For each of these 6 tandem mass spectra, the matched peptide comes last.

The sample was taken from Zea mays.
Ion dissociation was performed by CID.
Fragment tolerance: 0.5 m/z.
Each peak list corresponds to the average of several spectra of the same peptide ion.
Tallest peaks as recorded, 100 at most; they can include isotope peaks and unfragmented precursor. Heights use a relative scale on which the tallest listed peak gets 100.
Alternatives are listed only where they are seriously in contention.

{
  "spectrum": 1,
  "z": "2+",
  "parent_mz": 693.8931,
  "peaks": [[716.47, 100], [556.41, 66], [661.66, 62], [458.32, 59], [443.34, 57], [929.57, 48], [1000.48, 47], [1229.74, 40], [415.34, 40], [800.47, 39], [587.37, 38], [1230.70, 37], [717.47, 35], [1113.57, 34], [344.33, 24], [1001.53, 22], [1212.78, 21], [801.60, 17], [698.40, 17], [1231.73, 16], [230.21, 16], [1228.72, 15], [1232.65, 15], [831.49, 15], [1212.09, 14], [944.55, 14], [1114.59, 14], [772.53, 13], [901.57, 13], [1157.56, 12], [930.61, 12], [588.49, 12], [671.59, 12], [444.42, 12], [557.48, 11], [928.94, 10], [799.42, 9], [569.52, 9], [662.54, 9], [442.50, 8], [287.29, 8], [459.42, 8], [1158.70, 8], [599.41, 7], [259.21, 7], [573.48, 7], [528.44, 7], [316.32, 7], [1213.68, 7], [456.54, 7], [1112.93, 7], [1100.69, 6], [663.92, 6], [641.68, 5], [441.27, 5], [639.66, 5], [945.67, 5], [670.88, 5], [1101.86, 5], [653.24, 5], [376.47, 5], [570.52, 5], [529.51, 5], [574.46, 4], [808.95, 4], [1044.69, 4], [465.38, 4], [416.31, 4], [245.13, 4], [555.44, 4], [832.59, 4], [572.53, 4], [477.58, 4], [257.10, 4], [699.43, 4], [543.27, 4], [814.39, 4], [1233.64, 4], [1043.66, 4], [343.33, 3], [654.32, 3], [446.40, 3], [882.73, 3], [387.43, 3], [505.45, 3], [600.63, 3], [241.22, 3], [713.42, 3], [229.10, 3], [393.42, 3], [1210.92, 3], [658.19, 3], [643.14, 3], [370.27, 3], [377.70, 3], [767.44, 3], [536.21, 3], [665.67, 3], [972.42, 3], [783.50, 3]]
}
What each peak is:
259.21 a1
287.29 b1
316.32 a2
344.33 b2
370.27 y3-NH3
387.43 y3
415.34 a3
443.34 b3
444.42 b3 13C
458.32 y4
459.42 y4 13C
528.44 a4
556.41 b4
557.48 b4 13C
587.37 y5
588.49 y5 13C
698.40 y6-H2O
716.47 y6
717.47 y6 13C
772.53 a6
800.47 b6
801.60 b6 13C
814.39 y7-NH3
831.49 y7
832.59 y7 13C
901.57 a7
929.57 b7
930.61 b7 13C
944.55 y8
945.67 y8 13C
1000.48 b8
1001.53 b8 13C
1043.66 y9
1100.69 y10
1101.86 y10 13C
1113.57 b9
1114.59 b9 13C
1212.78 b10
1213.68 b10 13C
Leading candidate: (tmt)-GGVIDEEALVR
Chance of being right: 0.99
Could also be: -
Modified residues: a TMT 6/10/11-plex tag on the N-terminus

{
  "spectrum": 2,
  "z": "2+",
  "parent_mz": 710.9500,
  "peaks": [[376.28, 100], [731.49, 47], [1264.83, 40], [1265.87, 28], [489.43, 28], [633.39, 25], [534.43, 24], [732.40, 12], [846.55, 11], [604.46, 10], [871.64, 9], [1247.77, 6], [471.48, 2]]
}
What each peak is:
376.28 y1
471.48 y2-H2O
489.43 y2
604.46 a4
731.49 b5
732.40 b5 13C
871.64 y6-NH3
Leading candidate: (tmt)-GFVVVNSIK(tmt)
Chance of being right: 0.90
Could also be: -
Modified residues: a TMT 6/10/11-plex tag on the N-terminus and a TMT 6/10/11-plex tag on K9

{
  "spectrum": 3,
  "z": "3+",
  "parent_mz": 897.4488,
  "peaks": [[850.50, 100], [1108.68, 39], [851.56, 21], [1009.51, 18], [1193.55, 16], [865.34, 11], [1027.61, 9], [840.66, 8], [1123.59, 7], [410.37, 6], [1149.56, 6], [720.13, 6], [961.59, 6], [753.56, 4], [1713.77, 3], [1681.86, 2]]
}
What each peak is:
410.37 a2
753.56 y4
850.50 y5
851.56 y5 13C
961.59 y6-NH3
1009.51 b7
1027.61 y15++
1108.68 b17++
1193.55 b9
1681.86 y12
Leading candidate: (tmt)-HAAQLC(cam)VLAEDC(cam)DQPDYVK(tmt)
Chance of being right: 0.90
Could also be: -
Modified residues: a TMT 6/10/11-plex tag on the N-terminus, carbamidomethylation on C6, carbamidomethylation on C12 and a TMT 6/10/11-plex tag on K19

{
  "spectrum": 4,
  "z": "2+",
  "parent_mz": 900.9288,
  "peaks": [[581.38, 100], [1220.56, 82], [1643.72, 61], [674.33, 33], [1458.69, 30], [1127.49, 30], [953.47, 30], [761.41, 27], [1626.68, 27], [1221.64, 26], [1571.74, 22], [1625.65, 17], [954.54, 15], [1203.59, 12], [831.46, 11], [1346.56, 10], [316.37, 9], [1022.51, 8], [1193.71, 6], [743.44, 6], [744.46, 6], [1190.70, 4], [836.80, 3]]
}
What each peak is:
316.37 a1
581.38 y5
674.33 b4
743.44 b5-H2O
761.41 b5
831.46 b6-NH3
953.47 y8
954.54 y8 13C
1022.51 y9-H2O
1127.49 y10
1203.59 b9-NH3
1220.56 b9
1221.64 b9 13C
1346.56 b11-H2O
1626.68 b13
Leading candidate: (tmt)-NSWGSSWGESGYVR
Chance of being right: 0.90
Could also be: -
Modified residues: a TMT 6/10/11-plex tag on the N-terminus

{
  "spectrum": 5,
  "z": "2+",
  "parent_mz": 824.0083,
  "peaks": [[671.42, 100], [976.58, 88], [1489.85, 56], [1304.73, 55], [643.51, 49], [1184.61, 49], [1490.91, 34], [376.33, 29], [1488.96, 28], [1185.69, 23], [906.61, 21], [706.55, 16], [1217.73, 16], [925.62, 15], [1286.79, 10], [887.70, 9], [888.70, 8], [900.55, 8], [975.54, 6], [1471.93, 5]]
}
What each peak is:
376.33 y1
643.51 a5
671.42 b5
976.58 y7
1184.61 b10
1185.69 b10 13C
1217.73 y10
1286.79 y11-H2O
1304.73 y11
Leading candidate: (tmt)-LSAGIASILESK(tmt)
Chance of being right: 0.90
Could also be: -
Modified residues: a TMT 6/10/11-plex tag on the N-terminus and a TMT 6/10/11-plex tag on K12

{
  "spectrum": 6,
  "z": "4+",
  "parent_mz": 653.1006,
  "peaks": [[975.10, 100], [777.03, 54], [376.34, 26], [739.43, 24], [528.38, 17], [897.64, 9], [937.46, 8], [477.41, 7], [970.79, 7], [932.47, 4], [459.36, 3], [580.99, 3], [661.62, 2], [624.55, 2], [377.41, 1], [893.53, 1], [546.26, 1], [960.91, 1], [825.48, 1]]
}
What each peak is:
376.34 y1
377.41 y1 13C
459.36 y2-H2O
477.41 y2
661.62 y4
777.03 b10++
893.53 b5
975.10 b14++
Leading candidate: (tmt)-WFDTNYHFIVPELGPSTK(tmt)
Chance of being right: 0.90
Could also be: -
Modified residues: a TMT 6/10/11-plex tag on the N-terminus and a TMT 6/10/11-plex tag on K18